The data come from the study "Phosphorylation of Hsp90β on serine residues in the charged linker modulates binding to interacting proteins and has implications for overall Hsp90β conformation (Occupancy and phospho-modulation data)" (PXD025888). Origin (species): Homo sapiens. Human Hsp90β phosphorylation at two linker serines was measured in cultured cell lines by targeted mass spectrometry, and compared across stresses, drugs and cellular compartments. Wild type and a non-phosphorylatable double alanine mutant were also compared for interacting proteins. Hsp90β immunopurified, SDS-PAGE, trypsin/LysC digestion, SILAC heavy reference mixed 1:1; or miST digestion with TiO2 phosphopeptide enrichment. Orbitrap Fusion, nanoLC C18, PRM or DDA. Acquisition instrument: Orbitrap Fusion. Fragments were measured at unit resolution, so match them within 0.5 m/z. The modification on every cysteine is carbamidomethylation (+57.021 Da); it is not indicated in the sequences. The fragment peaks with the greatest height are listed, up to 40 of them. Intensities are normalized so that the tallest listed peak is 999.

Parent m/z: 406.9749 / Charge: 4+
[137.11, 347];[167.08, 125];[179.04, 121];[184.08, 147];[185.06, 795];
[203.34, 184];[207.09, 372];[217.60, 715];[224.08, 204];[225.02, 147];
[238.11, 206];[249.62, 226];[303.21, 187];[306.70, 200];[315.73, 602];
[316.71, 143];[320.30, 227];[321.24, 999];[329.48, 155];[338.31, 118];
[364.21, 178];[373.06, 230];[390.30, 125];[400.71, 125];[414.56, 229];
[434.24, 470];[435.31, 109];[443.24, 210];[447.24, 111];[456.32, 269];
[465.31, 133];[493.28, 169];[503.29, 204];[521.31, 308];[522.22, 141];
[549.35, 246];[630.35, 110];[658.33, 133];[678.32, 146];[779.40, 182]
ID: GR(+10.01)PISHSTTEDLK(+8.01)R(+10.01)
Estimated confidence: confident, 99%
Elemental formula: C48[13C]18H113N13[15N]10O23
Precursor error: +1.1 ppm
Bond coverage: 9 of 13
Protein's organism: Homo sapiens
Residues the ladder does not order: G1-R2, P3-S5, D11-L12
Fragment assignments: 167.08 y1-H2O | 185.06 y1 | 207.09 b2-NH3 | 217.60 b4^2 or y3^2 | 224.08 b2 | 303.21 y2-H2O or b3-H2O | 321.24 y2 | 364.21 b7-H2O^2 | 373.06 b7^2 | 390.30 y6^2 | 434.24 y3 or b4 | 465.31 b9-H2O^2 | 493.28 a5 | 503.29 b5-H2O | 521.31 b5 | 522.22 b5+i | 549.35 y4 | 630.35 a6 | 658.33 b6 | 678.32 y5 | 779.40 y6